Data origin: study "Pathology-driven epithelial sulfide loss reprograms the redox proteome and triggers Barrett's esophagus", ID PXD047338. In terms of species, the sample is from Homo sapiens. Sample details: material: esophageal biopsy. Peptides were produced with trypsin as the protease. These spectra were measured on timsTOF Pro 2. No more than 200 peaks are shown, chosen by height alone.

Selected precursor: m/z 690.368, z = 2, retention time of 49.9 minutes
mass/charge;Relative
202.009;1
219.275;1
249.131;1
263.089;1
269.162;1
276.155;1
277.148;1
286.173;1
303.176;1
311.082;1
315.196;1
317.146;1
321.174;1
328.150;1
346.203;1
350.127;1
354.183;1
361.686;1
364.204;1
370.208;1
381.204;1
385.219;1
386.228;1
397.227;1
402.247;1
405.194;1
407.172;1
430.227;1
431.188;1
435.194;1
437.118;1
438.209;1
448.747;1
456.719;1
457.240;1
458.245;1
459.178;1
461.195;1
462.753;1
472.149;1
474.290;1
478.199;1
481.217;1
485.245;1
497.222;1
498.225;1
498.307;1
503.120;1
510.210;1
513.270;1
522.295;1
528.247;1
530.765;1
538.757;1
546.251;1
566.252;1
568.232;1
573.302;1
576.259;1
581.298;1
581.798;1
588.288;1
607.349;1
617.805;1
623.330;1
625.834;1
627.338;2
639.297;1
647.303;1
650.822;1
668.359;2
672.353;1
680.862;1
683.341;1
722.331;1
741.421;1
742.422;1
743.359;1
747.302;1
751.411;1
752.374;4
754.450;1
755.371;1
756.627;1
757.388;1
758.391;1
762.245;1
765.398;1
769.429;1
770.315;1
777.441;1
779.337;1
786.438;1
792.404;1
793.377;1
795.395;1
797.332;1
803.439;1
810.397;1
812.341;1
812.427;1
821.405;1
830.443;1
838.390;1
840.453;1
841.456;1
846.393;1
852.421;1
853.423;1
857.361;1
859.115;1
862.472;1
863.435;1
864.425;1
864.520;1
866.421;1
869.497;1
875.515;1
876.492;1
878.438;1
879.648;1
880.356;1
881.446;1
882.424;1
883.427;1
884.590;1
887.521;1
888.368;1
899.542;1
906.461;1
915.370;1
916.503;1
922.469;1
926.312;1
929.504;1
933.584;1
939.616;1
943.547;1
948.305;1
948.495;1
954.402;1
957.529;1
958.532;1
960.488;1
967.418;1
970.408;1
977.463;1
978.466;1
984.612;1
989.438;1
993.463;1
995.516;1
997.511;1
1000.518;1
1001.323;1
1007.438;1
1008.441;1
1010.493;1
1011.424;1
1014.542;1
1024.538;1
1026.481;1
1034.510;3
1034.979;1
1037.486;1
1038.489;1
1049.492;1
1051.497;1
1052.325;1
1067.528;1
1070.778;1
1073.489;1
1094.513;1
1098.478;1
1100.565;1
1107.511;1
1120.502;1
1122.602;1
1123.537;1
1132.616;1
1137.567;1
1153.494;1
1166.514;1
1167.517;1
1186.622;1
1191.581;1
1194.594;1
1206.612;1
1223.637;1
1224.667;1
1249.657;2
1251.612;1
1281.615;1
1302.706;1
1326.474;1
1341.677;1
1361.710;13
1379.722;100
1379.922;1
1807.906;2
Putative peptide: RVELEAALQQAK + an aluminium ion in place of three protons (+23.958 Da) (site open)
Est. probability: 0.40
Other possibilities: none close
Observed mass: 1378.721 Da
What each peak is: 346.203 [y(3)]; 385.219 [b(3)]; 457.240 [y(4)-NH3]; 458.245 [y(4)-NH3 M+1]; 498.307 [b(4)]; 581.798 [b(10)++]; 722.331 [b(6)]; 793.377 [b(7)]; 864.425 [y(8)-H2O]; 882.424 [y(8)]; 883.427 [y(8) M+1]; 906.461 [b(8)]; 995.516 [y(9)]; 1034.510 [b(9)]; 1107.511 [y(10)-NH3]; 1206.612 [y(11)-NH3]; 1223.637 [y(11)]; 1379.722 [precursor]